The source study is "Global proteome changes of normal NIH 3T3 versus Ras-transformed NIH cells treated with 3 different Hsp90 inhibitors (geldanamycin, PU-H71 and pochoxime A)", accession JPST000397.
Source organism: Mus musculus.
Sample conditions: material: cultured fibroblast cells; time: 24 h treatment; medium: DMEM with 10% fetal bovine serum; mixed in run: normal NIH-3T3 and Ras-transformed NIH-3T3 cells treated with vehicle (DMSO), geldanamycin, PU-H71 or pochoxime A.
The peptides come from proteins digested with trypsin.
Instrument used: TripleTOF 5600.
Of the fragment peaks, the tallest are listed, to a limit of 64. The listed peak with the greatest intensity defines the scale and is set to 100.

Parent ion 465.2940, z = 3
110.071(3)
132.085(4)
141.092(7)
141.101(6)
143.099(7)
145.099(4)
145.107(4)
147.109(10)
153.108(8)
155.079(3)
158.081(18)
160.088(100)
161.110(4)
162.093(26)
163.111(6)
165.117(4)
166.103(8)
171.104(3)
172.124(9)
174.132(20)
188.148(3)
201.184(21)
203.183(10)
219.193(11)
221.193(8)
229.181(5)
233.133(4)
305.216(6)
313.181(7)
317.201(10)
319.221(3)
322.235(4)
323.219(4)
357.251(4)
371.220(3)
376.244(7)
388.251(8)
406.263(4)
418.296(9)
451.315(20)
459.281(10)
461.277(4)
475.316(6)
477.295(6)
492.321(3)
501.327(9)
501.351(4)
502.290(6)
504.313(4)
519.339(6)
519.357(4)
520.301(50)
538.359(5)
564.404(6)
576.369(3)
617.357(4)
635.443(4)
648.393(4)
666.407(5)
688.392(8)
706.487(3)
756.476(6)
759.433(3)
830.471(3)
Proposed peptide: (itraq8)-TNPAAALK(itraq8)
Confidence: very likely
PTMs: an iTRAQ 8-plex tag on the N-terminus and an iTRAQ 8-plex tag on K8; Formula: C48[13C]14H108N16[15N]2O17; Calculated monoisotopic mass: 1392.8550 Da; Cleavages seen: 7 of 7; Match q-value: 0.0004
Peaks accounted for: [(305.216, "tag ion"), (406.263, "b1"), (451.315, "y1"), (502.290, "b2-H2O"), (520.301, "b2"), (564.404, "y2"), (617.357, "b3"), (635.443, "y3"), (688.392, "b4"), (706.487, "y4"), (759.433, "b5"), (830.471, "b6")]